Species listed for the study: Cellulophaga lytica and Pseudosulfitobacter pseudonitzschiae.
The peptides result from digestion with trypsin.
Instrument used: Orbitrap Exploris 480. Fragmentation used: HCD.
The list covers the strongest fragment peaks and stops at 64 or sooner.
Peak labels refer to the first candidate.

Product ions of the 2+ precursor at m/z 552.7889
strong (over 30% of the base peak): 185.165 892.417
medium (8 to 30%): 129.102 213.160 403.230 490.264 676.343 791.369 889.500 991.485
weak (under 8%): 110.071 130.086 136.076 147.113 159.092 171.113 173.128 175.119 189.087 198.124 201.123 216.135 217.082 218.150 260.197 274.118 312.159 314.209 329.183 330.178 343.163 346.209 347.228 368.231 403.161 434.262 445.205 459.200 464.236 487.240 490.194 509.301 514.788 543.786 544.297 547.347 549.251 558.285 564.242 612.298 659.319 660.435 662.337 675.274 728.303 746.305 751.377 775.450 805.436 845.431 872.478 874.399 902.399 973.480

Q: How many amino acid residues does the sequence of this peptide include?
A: The peptide has 10 residues.

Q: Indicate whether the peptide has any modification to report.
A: No, nothing to report.

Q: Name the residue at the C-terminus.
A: K (lysine).

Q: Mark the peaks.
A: 147.113 y1 | 218.150 y2 | 346.209 y3 | 403.230 y4 | 490.264 y5 | 676.343 y6 | 791.369 y7 | 892.417 y8 | 991.485 y9 | 213.160 b2 | 314.209 b3 | 129.102 y1-H2O | 130.086 y1-NH3 | 201.123 y2-NH3 | 329.183 y3-NH3 | 659.319 y6-NH3 | 874.399 y8-H2O | 973.480 y9-H2O | 487.240 y9-H2O²⁺ | 185.165 a2 | 543.786 p-H2O²⁺ | 189.087 internal TD-CO | 217.082 internal TD | 274.118 internal WS | 403.161 internal TDW | 459.200 internal WSGQ | 490.194 internal TDWS | 159.092 imm. W

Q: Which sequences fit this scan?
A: IVTDWSGQAK, 99%

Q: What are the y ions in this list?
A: y1, y2, y3, y4, y5, y6, y7, y8 and y9.